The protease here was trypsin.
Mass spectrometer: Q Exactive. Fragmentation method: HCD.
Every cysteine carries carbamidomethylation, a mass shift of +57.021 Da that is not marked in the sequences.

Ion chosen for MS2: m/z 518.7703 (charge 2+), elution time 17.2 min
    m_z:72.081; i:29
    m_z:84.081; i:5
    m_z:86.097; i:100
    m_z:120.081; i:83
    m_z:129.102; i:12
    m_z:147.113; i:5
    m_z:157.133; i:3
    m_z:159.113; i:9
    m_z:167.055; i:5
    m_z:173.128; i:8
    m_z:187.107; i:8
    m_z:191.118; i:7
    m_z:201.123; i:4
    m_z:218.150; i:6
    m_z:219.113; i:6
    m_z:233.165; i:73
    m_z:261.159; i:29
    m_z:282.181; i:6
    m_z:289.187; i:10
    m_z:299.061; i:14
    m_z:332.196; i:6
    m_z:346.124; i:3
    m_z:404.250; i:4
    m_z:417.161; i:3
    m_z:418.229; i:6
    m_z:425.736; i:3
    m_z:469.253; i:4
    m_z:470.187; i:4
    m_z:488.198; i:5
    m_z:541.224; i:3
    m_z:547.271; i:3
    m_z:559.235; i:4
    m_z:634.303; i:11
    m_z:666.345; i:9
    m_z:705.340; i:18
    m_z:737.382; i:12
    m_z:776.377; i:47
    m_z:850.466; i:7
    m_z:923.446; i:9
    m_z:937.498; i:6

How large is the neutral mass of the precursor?
A neutral mass of 1035.526 Da follows from (m/z − 1.00728) × 2.

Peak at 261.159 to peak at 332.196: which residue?
Subtraction gives 71.037, which matches the residue mass of alanine (A) (71.037).

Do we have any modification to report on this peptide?
No, there is none to report.

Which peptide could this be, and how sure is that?
#1 LFAASEEAAK, probability 99%

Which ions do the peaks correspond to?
[(84.08, "immonium K-NH3"), (86.10, "immonium L/I"), (120.08, "immonium F"), (129.10, "y1-H2O"), (147.11, "y1"), (191.12, "int. FA-CO"), (201.12, "y2-NH3"), (218.15, "y2"), (219.11, "int. FA"), (233.17, "a2"), (261.16, "b2"), (289.19, "y3"), (332.20, "b3"), (346.12, "int. SEE"), (417.16, "int. ASEE"), (418.23, "y4"), (547.27, "y5"), (634.30, "y6"), (705.34, "y7"), (776.38, "y8"), (923.45, "y9")]

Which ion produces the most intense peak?
m/z 86.097 is assigned as immonium L/I, that is, the immonium ion of leucine or isoleucine.

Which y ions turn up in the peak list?
y1, y2, y3, y4, y5, y6, y7, y8 and y9.

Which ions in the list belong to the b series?
b2 and b3.